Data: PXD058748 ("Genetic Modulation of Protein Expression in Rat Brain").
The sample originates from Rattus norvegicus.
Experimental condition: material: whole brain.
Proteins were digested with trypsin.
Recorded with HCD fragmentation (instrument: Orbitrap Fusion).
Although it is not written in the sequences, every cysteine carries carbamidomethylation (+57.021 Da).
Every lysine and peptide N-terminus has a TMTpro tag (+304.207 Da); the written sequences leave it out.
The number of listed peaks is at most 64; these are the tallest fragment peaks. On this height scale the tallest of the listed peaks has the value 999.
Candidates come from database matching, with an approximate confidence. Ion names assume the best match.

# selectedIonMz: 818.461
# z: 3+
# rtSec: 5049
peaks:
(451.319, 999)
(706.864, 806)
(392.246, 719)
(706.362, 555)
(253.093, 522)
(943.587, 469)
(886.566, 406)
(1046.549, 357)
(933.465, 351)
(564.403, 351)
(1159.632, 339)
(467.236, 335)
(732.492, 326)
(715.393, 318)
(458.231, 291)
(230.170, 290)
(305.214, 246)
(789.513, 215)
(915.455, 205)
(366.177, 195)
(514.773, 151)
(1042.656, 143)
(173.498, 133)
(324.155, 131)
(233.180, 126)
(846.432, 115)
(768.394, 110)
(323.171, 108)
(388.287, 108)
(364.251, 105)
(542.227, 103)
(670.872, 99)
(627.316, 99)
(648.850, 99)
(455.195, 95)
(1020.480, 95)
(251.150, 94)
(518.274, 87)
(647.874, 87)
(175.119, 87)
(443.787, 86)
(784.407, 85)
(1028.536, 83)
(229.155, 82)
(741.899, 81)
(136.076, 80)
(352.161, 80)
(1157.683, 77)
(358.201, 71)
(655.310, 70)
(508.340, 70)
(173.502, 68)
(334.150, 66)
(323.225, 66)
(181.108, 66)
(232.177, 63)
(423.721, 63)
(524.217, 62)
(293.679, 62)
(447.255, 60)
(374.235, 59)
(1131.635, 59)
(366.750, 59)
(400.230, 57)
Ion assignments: 451.32 y(1), 564.40 y(2), 732.49 y(4), 366.75 y(4)^2, 789.51 y(5), 886.57 y(6), 443.79 y(6)^2, 943.59 y(7), 1042.66 y(8), 1157.68 y(9), 647.87 y(10)^2, 392.25 b(1), 715.39 b(4), 846.43 b(5), 933.47 b(6), 1046.55 b(7), 1159.63 b(8), 648.85 b(9)^2, 706.36 b(10)^2, 784.41 b(12)^2, 915.46 b(6)-18, 1028.54 b(7)-18, 364.25 a(1), 1131.64 a(8), 251.15 internal-LH, 253.09 internal-HD, 323.17 internal-PGPA, 324.16 internal-PPE, 352.16 internal-HDV, 366.18 internal-LHD, 455.20 internal-PPEM, 542.23 internal-PPEMS, 655.31 internal-PPEMSL, 305.21 tag ion, 706.86 b(10)^2 iso1
Top hit: SPPEMSLLHDVGPGPAIK - 0.99
Molecular formula: C98[13C]14H183N23[15N]4O31S
Explained intensity: 75%
Backbone bonds with an ion: 14 of 17
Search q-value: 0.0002
Protein: CRACD like (Cracdl, A0A8I6AQQ3)
Position in protein: 189-206
Precursor neutral mass: 2452.361 Da